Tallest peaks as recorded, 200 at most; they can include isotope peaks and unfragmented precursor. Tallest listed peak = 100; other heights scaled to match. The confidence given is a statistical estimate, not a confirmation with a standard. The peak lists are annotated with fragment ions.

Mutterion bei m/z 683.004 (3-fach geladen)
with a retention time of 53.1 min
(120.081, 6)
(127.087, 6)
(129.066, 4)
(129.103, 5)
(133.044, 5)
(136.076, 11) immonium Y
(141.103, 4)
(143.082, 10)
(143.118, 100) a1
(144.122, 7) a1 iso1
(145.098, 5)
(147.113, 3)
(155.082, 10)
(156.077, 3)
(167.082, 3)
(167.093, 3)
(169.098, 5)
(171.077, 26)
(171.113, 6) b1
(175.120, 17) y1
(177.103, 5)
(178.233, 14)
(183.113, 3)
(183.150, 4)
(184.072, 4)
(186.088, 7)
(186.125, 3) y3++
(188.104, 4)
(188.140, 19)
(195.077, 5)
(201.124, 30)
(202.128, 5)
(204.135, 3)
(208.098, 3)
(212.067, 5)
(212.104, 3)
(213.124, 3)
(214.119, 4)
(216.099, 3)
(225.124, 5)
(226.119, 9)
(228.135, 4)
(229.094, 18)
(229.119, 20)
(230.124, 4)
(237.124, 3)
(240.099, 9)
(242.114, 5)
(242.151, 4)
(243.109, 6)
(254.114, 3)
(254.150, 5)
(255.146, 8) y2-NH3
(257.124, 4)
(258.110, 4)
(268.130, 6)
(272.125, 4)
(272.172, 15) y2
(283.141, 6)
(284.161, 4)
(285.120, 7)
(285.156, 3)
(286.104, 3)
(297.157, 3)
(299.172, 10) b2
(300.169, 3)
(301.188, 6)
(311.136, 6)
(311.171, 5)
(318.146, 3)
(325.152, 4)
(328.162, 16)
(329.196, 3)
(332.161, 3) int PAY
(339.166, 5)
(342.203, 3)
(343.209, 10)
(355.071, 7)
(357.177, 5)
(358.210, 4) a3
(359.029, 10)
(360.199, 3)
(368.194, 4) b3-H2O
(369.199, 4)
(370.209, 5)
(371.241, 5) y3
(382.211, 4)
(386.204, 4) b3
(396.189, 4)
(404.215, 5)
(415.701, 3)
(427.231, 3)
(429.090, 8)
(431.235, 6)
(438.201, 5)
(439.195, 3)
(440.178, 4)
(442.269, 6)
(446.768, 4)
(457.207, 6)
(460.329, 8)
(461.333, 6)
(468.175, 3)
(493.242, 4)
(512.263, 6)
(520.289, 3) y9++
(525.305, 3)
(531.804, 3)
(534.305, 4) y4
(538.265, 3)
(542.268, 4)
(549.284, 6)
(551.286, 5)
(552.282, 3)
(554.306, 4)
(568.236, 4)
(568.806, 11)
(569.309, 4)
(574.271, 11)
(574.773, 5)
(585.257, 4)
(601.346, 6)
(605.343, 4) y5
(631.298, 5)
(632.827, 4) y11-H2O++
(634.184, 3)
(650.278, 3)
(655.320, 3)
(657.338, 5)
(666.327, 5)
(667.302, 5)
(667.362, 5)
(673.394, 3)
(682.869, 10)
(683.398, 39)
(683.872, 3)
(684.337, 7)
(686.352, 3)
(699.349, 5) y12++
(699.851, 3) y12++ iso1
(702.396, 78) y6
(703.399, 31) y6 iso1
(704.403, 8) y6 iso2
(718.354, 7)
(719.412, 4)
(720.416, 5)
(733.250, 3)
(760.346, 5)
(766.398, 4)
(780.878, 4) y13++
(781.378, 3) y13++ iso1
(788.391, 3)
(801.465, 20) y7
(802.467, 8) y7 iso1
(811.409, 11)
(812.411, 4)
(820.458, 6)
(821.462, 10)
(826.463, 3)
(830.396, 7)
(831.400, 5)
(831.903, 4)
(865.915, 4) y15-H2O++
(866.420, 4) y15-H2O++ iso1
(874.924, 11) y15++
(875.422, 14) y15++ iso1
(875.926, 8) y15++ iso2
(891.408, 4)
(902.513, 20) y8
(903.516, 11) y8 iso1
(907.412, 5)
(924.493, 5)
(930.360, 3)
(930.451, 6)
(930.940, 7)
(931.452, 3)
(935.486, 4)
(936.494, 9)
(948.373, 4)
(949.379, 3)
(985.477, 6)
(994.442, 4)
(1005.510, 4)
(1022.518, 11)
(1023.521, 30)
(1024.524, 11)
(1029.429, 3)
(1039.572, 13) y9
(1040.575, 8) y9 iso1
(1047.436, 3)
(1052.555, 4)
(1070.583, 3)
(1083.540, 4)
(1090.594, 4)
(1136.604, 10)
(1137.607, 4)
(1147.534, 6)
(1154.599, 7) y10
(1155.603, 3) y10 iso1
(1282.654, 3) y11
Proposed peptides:
* [+57.0215]-IQSTYDQDHTVPAYVPR	good
Calculated mass: 2045.9807 Da
Matched intensity: 33%
Bond coverage: 16 of 16

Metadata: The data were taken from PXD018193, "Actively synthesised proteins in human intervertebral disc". Sample organism: Homo sapiens. Recorded for this sample: material: annulus fibrosus; clinical group: adolescent idiopathic scoliosis (young, non-degenerated); treatment: ex vivo explant culture with heavy arginine and lysine in hypoxia (1% oxygen); time: 7 days; medium: arginine- and lysine-free alpha-MEM with 10% dialysed FBS, Arg6 and Lys4. Peptides were generated by digestion with trypsin. MS2 spectra: HCD, acquired on Orbitrap Fusion Lumos.